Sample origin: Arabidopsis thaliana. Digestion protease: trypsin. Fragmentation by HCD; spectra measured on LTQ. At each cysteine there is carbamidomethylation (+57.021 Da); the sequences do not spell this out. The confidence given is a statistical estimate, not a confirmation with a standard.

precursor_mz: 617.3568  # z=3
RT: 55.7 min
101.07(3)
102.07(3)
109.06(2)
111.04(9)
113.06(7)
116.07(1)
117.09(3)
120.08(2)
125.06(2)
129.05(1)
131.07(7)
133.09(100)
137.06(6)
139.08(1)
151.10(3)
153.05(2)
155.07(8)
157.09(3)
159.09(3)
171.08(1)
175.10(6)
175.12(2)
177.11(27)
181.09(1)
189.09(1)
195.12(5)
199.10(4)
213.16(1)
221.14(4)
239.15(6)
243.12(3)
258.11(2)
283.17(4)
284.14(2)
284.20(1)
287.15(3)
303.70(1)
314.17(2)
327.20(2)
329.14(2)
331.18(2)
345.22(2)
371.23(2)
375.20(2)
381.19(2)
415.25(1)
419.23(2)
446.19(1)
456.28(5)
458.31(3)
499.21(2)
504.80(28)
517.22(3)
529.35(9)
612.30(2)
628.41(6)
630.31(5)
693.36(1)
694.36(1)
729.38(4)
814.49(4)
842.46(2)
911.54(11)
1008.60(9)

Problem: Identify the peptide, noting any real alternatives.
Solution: STQEAIVLPPWVALAVR (confidence 99%)

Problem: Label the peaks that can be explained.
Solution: 175.12 (y1+ +R) | 345.22 (y3+ +AV) | 458.31 (y4+ +L) | 529.35 (y5+ +A) | 628.41 (y6+ +V) | 814.49 (y7+ +W) | 911.54 (y8+ +P) | 456.28 (y8++) | 1008.60 (y9+ +P) | 504.80 (y9++) | 189.09 (b2+ +ST) | 446.19 (b4+ +QE) | 517.22 (b5+ +A) | 630.31 (b6+ +I) | 729.38 (b7+ +V) | 842.46 (b8+ +L) | 171.08 (b2-H2O+) | 499.21 (b5-H2O+) | 612.30 (b6-H2O+) | 284.20 (internal AIV) | 314.17 (internal EAI) | 329.14 (internal QEA) | 381.19 (internal PPW) | 101.07 (imm(Q)) | 159.09 (imm(W))

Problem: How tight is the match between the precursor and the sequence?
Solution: The calculated m/z is 617.3560, so the error is +1.3 ppm.